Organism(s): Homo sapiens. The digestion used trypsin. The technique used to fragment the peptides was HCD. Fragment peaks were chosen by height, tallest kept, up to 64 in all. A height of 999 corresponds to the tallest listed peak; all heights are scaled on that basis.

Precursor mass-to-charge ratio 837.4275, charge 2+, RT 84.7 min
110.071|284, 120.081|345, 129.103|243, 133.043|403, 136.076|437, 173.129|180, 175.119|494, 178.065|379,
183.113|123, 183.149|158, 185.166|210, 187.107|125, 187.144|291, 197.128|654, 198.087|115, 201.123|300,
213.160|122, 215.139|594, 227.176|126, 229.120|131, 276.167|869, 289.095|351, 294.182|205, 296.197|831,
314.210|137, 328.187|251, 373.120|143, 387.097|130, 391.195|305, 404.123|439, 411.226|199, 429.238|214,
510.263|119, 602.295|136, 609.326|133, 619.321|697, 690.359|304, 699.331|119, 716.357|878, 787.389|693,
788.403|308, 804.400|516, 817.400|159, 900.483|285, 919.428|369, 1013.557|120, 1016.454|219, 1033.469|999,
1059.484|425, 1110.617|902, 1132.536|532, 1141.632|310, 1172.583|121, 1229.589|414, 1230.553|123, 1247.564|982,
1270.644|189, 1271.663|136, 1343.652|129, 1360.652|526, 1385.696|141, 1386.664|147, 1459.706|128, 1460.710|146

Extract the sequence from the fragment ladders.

Neutral precursor mass: 1672.840 Da, from m/z 837.4275 at charge 2+.

Beginning at water plus a proton (19.018), read the y ions from the C-terminus:
y1 175.119: +156.101 = R
y? 619.321: +444.202 = a stretch of undetermined residues
y? 690.359: +71.038 = A
y? 804.400: +114.041 = N
y? 919.428: +115.028 = D
y? 1033.469: +114.041 = N
y? 1132.536: +99.067 = V
y? 1247.564: +115.028 = D
y? 1360.652: +113.088 = L/I
y? 1459.706: +99.054 = V
How far from the last y ion to MH+? 214.14 = a gap (could be L/I + T, in either order)

From the N-terminus, the b series, with one proton (1.007) as its origin:
b2 215.139: +214.132 = a gap (could be L/I + T, in either order)
b3 314.210: +99.071 = V

Combined: [gap 214.132]VLDVNDNA[gap 444.202]R. These steps give only the mass of each gap. Leu and Ile weigh the same, so both are written L.

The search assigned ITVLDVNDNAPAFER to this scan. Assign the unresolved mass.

IT weighs 214.132, for the gap of 214.132.
PAFE weighs 444.201, for the gap of 444.202.
Calculated mass 1672.842 Da; observed 1672.840 Da.

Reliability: 0.99
Fragment annotation: 175.119 is y1 +R, 619.321 is y5, 690.359 is y6 +A, 804.400 is y7 +N, 919.428 is y8 +D, 1033.469 is y9 +N, 1132.536 is y10 +V, 1247.564 is y11 +D, 1360.652 is y12 +L, 1459.706 is y13 +V, 215.139 is b2 +IT, 314.210 is b3 +V, 602.295 is y5-NH3, 197.128 is b2-H2O, 296.197 is b3-H2O, 187.144 is a2, 173.129 is internal TV-CO, 183.113 is internal TV-H2O, 185.166 is internal VL-CO, 201.123 is internal TV, 213.160 is internal VL, 229.120 is internal LD, 328.187 is internal VLD, 429.238 is internal TVLD, 120.081 is Imm-F, 1460.710 is y13 isotope